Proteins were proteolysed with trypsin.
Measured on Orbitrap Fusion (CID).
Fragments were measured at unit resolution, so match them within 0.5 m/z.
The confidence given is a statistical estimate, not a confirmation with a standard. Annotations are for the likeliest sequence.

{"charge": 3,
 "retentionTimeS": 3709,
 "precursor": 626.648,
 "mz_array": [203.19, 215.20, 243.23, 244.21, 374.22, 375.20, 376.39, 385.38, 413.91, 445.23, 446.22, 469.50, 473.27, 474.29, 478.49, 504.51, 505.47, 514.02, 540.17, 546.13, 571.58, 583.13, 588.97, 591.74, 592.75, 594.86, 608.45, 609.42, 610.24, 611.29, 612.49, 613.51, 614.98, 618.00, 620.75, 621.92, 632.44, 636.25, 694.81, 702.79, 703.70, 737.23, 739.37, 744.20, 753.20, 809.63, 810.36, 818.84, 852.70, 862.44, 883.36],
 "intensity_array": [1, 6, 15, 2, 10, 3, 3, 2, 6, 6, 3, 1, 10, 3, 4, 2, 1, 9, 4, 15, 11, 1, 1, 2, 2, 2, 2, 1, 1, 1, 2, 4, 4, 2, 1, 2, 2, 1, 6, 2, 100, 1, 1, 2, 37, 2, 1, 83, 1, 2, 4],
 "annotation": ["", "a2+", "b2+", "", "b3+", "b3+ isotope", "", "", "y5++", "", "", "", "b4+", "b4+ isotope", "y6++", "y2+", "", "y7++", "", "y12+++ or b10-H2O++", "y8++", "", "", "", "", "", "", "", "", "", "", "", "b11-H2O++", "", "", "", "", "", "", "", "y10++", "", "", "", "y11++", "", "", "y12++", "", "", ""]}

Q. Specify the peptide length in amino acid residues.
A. A total of 14 residues.

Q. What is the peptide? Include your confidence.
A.
* LEMVYTDAEGHQQK(+229.16) (firm)